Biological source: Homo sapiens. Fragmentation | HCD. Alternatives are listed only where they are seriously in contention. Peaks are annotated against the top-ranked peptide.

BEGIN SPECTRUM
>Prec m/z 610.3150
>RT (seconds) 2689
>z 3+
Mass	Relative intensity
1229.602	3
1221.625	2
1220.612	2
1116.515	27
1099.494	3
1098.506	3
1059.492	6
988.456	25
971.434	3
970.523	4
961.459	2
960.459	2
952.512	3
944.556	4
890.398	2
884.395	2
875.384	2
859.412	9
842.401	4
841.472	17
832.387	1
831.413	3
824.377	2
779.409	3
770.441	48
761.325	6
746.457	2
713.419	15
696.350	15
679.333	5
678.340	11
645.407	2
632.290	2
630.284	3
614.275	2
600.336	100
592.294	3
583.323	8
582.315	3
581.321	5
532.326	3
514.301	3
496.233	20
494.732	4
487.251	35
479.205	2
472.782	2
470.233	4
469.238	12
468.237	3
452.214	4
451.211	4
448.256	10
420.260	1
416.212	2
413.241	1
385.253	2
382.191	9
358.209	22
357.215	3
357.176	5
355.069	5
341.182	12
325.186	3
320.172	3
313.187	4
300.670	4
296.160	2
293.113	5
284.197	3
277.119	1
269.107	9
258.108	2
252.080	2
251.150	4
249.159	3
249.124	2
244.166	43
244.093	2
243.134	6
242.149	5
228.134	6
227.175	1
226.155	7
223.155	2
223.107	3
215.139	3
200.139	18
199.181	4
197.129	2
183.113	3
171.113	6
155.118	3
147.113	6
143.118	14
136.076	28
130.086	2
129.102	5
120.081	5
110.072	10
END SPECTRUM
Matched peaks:
  600.34 y5
  770.44 y7
  244.17 y2
  487.25 y4
  136.08 imm. Y
  1116.52 b10
  988.46 b8
  358.21 y3
  496.23 b4
  200.14 a2
  841.47 y8
  713.42 y6
  696.35 b6
  143.12 GI-CO internal
  341.18 y3-NH3
  469.24 y4-H2O
  678.34 b6-H2O
  110.07 imm. H
  382.19 LMH internal
  859.41 b7
  269.11 MH internal
  226.16 y2-H2O
  147.11 y1
  1059.49 b9
  228.13 b2
  171.11 GI internal
  243.13 LE internal
  129.10 y1-H2O
  293.11 YE internal
  357.18 LEN internal
  242.15 AGI internal
  970.52 y9
  251.15 HI internal
  199.18 IL-CO internal
  494.73 b8^2
  300.67 y5^2
  1229.60 b11
  357.22 y6^2
  971.43 b8-NH3
  468.24 a4
  1098.51 b10-H2O
  215.14 LE-CO internal
  284.20 GIL internal
  831.41 a7
  1099.49 b10-NH3
  952.51 y9-H2O
  592.29 b5-NH3
  130.09 y1-NH3
  244.09 EN internal
  296.16 b5-H2O^2
  1221.63 y11 M+1
  961.46 a8 M+1
  258.11 EAG internal
  223.16 HI-CO internal
  960.46 a8
  479.21 b4-NH3
  1220.61 y11
  227.18 IL internal
  413.24 GILE internal
Best hit: NLMHISYEAGILENPK
Assignment confidence: 0.99
Modified residues: none
Monoisotopic mass: 1827.9189 Da
Error: +2.3 ppm
Protein: Argininosuccinate synthase (ASS1, P00966)
Position in protein: 184-199
Precursor neutral mass: 1827.923 Da